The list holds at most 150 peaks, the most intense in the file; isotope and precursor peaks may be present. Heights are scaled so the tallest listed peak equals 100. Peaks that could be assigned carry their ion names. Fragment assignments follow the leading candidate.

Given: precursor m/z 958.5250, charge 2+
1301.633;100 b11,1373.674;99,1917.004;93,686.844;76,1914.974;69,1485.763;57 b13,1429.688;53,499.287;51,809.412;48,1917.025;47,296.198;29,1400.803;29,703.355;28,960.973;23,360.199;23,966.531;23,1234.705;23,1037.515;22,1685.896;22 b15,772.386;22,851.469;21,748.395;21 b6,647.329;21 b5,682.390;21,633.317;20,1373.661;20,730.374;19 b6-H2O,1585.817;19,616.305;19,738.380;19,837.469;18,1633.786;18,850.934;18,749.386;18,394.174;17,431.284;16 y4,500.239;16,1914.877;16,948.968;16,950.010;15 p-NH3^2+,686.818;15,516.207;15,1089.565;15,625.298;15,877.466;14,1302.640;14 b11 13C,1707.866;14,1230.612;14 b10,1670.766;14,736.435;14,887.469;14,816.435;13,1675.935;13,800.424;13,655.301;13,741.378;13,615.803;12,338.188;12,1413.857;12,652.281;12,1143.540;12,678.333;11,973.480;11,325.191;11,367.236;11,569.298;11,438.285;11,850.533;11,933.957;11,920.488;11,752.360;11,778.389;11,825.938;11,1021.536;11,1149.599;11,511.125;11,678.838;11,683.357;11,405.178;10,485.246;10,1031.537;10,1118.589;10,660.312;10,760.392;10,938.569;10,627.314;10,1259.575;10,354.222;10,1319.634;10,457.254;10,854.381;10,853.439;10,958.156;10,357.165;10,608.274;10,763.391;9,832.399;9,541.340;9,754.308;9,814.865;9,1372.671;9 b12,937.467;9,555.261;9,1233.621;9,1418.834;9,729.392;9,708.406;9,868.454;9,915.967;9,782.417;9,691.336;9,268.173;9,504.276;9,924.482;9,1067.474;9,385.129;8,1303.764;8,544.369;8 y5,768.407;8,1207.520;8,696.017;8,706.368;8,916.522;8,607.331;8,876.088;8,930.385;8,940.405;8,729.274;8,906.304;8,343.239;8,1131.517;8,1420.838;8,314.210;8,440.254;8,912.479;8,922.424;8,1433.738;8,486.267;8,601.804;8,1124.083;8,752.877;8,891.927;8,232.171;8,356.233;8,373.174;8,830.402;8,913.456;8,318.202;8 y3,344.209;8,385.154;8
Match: YLLEQTPEQQAAILSLV [0.90]
Mods: none | Molecular formula: C87H142N20O28 | Calculated mass: 1915.0302 Da | Mass error: +2.7 ppm | Share of listed intensity explained: 14% | Cleavages seen: 8 of 16 | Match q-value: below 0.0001 | Source protein: Interferon regulatory factor 9 (IRF9, Q00978) | Protein's organism: Homo sapiens | Observed mass: 1915.035 Da | Order taken from the database: Y1-Q5, P7-Q10, L16-V17

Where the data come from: Organism(s): Homo sapiens. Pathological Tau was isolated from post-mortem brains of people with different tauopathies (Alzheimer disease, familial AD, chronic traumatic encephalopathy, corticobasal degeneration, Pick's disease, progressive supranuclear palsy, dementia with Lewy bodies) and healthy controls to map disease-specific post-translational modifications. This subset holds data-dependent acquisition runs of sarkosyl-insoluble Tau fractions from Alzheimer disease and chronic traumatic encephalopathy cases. Experimental condition: material: cerebral cortex; clinical group: Alzheimer disease; extract: sarkosyl-insoluble fraction. Digestion of the proteins employed trypsin. Spectra from timsTOF Pro.